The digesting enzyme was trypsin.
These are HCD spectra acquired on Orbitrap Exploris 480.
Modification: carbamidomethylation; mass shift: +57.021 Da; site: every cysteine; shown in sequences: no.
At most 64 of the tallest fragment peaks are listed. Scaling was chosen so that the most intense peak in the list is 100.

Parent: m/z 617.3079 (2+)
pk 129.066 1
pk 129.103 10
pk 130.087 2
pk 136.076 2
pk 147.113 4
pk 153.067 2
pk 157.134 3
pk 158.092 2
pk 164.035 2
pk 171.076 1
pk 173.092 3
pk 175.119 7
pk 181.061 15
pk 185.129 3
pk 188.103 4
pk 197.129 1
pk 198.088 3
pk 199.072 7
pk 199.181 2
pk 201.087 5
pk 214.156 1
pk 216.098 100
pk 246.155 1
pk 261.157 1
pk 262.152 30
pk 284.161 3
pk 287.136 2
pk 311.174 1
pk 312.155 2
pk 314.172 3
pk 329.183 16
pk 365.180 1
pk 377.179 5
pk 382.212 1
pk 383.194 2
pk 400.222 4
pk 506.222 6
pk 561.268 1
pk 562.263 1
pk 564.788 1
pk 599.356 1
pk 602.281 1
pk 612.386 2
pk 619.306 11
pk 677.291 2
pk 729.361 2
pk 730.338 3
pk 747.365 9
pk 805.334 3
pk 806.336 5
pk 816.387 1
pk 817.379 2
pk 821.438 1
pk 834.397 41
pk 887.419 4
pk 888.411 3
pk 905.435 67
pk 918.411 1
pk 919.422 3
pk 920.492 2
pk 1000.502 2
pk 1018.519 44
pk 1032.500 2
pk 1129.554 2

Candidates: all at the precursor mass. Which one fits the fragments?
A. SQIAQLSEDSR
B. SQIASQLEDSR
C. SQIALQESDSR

Choice B (SQIASQLEDSR).

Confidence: firm
Peaks accounted for: 157.13 = int. IA-CO | 158.09 = y1-NH3 | 175.12 = y1 | 185.13 = int. IA | 188.10 = a2 | 198.09 = b2-H2O | 199.07 = b2-NH3 | 216.10 = b2 | 262.15 = y2 | 287.14 = int. ASQ | 311.17 = b3-H2O | 312.16 = b3-NH3 | 329.18 = b3 | 365.18 = y6-H2O 2+ | 377.18 = y3 | 382.21 = b4-H2O | 383.19 = b4-NH3 | 400.22 = b4 | 506.22 = y4 | 564.79 = y10-H2O 2+ | 602.28 = y5-NH3 | 619.31 = y5 | 729.36 = y6-H2O | 730.34 = y6-NH3 | 747.37 = y6 | 816.39 = y7-H2O | 834.40 = y7 | 887.42 = y8-H2O | 888.41 = y8-NH3 | 905.44 = y8 | 1000.50 = y9-H2O | 1018.52 = y9 | 1129.55 = y10-NH3